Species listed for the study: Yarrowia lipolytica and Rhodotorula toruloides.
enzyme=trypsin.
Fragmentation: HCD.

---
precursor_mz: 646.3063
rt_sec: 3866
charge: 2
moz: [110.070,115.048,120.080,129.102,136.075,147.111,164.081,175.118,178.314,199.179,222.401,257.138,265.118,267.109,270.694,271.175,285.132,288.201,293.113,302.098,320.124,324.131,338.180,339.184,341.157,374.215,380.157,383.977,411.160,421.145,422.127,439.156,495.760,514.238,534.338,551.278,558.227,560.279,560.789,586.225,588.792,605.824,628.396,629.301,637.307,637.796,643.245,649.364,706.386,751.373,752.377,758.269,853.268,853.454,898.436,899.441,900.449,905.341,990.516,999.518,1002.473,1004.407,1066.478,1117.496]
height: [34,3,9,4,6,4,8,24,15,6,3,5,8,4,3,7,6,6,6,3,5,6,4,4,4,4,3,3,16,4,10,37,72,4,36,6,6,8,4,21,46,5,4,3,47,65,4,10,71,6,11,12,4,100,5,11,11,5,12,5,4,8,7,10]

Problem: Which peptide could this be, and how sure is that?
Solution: DGEHFGDFVIR
ID confidence: secure
Alternatives: n/a

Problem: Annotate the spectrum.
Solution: 175.118: y1 +R; 288.201: y2 +I; 534.338: y4 +FV; 649.364: y5 +D; 706.386: y6 +G; 853.454: y7 +F; 990.516: y8 +H; 495.760: y8^2; 560.279: y9^2 +E; 588.792: y10^2 +G; 302.098: b3 +DGE; 439.156: b4 +H; 586.225: b5 +F; 643.245: b6 +G; 758.269: b7 +D; 905.341: b8 +F; 1004.407: b9 +V; 1117.496: b10 +I; 271.175: y2-NH3; 551.278: y9-H2O^2; 421.145: b4-H2O; 411.160: a4; 558.227: a5; 637.796: precursor-NH3^2; 257.138: int(HF-CO); 267.109: int(EH); 285.132: int(HF); 320.124: int(FGD); 324.131: int(GEH); 110.070: imm. H; 120.080: imm. F